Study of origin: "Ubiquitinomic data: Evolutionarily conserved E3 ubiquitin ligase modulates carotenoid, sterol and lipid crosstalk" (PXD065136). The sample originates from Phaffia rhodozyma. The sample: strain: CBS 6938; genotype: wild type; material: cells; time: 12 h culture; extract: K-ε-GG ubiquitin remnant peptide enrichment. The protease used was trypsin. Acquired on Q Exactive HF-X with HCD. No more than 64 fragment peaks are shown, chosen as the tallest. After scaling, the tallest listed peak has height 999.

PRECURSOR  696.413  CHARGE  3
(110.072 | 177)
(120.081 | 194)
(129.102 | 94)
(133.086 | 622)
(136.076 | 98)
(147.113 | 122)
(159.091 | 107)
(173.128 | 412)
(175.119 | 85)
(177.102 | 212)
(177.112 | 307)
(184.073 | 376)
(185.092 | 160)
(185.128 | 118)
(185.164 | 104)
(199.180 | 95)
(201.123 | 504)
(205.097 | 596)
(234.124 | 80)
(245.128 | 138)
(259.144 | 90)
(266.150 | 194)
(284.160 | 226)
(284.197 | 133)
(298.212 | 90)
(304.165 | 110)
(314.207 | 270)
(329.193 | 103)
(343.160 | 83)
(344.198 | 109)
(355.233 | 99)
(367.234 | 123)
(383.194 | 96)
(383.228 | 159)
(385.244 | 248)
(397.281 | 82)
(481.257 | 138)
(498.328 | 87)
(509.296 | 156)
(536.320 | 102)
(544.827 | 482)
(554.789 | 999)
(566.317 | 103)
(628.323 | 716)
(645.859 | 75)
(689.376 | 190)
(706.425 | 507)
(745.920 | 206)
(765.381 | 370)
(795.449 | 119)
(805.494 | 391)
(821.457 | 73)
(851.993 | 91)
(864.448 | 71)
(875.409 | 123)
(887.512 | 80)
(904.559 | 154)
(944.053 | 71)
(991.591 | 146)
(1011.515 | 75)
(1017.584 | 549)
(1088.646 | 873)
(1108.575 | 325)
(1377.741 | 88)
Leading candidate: SLLALVLSSSVPVHHSSLLK (0.99)
Modifications: none
Formula: C95H163N25O27
Share of listed intensity explained: 34%
Bond coverage: 10 of 19
Protein: Guanine nucleotide exchange factor (A0A0F7SE79)
Organism: Phaffia rhodozyma
Peaks accounted for: 110.072 -> immonium H, 129.102 -> y1-18, 147.113 -> y1, 173.128 -> a2, 201.123 -> b2, 266.150 -> SVP-18 internal, 284.160 -> SVP internal, 284.197 -> ALV internal, 298.212 -> LLA internal, 314.207 -> b3, 367.234 -> b4-18, 383.228 -> SVPV internal, 385.244 -> b4, 397.281 -> LALV internal, 498.328 -> b5, 509.296 -> y9^2, 645.859 -> y12^2, 689.376 -> y13^2, 745.920 -> y14^2, 795.449 -> y15^2, 821.457 -> y7, 851.993 -> y16^2, 887.512 -> y17^2, 944.053 -> y18^2, 991.591 -> y19-18^2, 1017.584 -> y9, 1377.741 -> y13
Apparently also in the isolation window: GFVPSVVGIVVYR [z=2] - 175.119 -> y1, 205.097 -> b2, 304.165 -> b3, 536.320 -> y4, 706.425 -> y6, 805.494 -> y7, 904.559 -> y8, 1088.646 -> y10